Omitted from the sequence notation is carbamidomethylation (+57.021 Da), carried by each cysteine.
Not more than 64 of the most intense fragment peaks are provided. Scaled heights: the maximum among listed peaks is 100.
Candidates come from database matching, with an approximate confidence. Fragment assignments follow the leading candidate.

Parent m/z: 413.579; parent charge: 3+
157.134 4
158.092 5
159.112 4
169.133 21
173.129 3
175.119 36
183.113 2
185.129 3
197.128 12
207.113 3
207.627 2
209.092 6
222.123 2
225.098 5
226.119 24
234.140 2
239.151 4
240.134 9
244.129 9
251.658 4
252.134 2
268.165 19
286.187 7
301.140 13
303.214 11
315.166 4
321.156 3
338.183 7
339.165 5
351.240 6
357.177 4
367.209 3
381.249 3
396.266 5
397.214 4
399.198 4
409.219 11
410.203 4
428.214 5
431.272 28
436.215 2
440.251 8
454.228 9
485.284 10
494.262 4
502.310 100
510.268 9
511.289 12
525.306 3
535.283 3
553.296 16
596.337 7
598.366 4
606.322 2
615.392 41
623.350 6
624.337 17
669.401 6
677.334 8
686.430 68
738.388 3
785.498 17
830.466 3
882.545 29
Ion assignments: 175.119 -> y1+, 303.214 -> y2+, 431.272 -> y3+, 502.310 -> y4+, 251.658 -> y4++, 615.392 -> y5+, 686.430 -> y6+, 785.498 -> y7+, 882.545 -> y8+, 357.177 -> b3+, 454.228 -> b4+, 553.296 -> b5+, 624.337 -> b6+, 158.092 -> y1-NH3+, 286.187 -> y2-NH3+, 207.627 -> y3-NH3++, 485.284 -> y4-NH3+, 598.366 -> y5-NH3+, 669.401 -> y6-NH3+, 339.165 -> b3-H2O+, 436.215 -> b4-H2O+, 535.283 -> b5-H2O+, 606.322 -> b6-H2O+, 525.306 -> a5+, 596.337 -> a6+, 157.134 -> int(AL-CO), 169.133 -> int(PV-CO), 185.129 -> int(AL), 197.128 -> int(PV), 244.129 -> int(DK), 268.165 -> int(PVA), 381.249 -> int(PVAL), 440.251 -> int(DKPV)
First choice: (ac)-ADKPVALAQKR (almost certain)
Theoretical neutral mass: 1237.7143 Da | Explained intensity: 74% | Bond coverage: 8 of 10 | Precursor neutral mass: 1237.715 Da | Order taken from the database: A1-K3

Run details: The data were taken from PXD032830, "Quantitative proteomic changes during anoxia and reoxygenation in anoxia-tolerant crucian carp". Sample conditions: organism: Carassius carassius. Proteins were proteolysed with trypsin. Mass spectrometer used: Q Exactive.